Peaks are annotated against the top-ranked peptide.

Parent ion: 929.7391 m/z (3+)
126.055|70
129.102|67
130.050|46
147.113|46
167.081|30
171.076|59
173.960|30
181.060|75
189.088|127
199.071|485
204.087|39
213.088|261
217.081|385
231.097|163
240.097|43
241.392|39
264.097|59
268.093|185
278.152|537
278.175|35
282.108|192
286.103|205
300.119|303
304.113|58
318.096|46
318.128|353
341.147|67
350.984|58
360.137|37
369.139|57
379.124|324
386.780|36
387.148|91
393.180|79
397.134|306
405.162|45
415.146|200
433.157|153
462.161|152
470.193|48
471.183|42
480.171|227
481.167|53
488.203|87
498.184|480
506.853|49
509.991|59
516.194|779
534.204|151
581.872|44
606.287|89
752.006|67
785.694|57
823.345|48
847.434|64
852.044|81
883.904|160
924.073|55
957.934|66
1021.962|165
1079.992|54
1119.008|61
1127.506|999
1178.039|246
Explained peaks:
147.113 y1
278.152 y2
393.180 y3
606.287 y5
847.434 y7
883.904 y15^2
1127.506 y19^2
1178.039 y20^2
217.081 b2
304.113 b3
433.157 b4
534.204 b5
129.102 y1-18
199.071 b2-18
286.103 b3-18
415.146 b4-18
516.194 b5-18
189.088 a2
405.162 a4
924.073 p-17^3
213.088 internal PD
231.097 internal ET
300.119 internal SET-18
318.128 internal SET
341.147 internal PDQ
Candidate: ESSETPDQFMTADETRN(+0.98)LQNVDMK [85%] / ESSETPDQFMTADETRNLQ(+0.98)NVDMK [5%]
Positional isomers that this scan does not fully resolve.
Mods: deamidation on N17; Formula: C113H179N31O47S2; Theoretical neutral mass: 2786.2011 Da; Mass error: -2.0 ppm; Explained intensity: 62%; Cleavages seen: 10 of 23; Protein match: CD44 antigen (CD44, P16070); Protein positions: 716-739; Precursor neutral mass: 2786.195 Da; Residues whose order the peaks leave open: E1-S2, P6-F9, M10-N17, L18-Q19, N20-V21

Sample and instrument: Origin (species): Homo sapiens. Protein cleavage by trypsin. Which fragmentation method? HCD.